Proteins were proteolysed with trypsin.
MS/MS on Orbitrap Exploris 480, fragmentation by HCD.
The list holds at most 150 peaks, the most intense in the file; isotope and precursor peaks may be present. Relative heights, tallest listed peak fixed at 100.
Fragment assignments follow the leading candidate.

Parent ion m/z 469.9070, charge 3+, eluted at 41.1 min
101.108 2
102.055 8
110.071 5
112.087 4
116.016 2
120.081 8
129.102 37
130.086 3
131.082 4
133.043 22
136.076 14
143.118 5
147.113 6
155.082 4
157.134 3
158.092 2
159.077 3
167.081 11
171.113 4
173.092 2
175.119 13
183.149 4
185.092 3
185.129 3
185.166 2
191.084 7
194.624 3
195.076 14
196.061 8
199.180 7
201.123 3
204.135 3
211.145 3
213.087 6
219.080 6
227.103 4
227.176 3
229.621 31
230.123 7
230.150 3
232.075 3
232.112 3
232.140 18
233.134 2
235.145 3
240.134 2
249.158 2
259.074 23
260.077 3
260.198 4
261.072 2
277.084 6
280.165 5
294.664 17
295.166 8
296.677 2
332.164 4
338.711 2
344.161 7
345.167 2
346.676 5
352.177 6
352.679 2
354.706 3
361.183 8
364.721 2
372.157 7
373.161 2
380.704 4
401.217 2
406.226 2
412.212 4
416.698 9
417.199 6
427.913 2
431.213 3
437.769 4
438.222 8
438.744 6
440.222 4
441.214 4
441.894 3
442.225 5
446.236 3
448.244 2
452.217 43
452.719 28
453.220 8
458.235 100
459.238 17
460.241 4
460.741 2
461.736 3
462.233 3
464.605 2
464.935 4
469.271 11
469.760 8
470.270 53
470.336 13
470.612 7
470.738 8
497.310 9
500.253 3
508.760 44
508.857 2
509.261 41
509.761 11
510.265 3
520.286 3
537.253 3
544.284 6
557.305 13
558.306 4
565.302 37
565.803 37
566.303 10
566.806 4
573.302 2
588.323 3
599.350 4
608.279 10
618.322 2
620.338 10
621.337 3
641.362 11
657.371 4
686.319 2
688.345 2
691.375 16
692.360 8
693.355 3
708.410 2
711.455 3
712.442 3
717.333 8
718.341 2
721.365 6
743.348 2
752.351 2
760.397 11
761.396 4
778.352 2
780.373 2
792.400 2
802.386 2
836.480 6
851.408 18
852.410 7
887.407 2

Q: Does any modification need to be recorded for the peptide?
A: Yes. To report: carbamidomethylation on C8.

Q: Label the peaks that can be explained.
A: 175.119 y1 +R, 232.140 y2 +G, 361.183 y3 +E, 458.235 y4 +P, 229.621 y4(2+), 557.305 y5 +V, 717.333 y6 +C(+57.02), 230.150 b2 +TK, 620.338 b6, 691.375 b7 +A, 851.408 b8 +C(+57.02), 158.092 y1-NH3, 440.222 y4-H2O, 441.214 y4-NH3, 101.108 immonium K, 102.055 immonium E, 112.087 immonium R-NH3, 133.043 immonium C(cam), 136.076 immonium Y, 230.123 y4(2+) iso1, 459.238 y4 iso1, 460.241 y4 iso2, 558.306 y5 iso1, 621.337 b6 iso1, 718.341 y6 iso1, 852.410 b8 iso1

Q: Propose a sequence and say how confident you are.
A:
  TKVYGAAC(+57.02)VPEGR [firm, 99%]

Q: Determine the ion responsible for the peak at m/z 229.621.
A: That's y4(2+) at m/z 229.621, in other words the last 4 residues (PEGR), charge 2+.

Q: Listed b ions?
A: b2, b6, b7 and b8.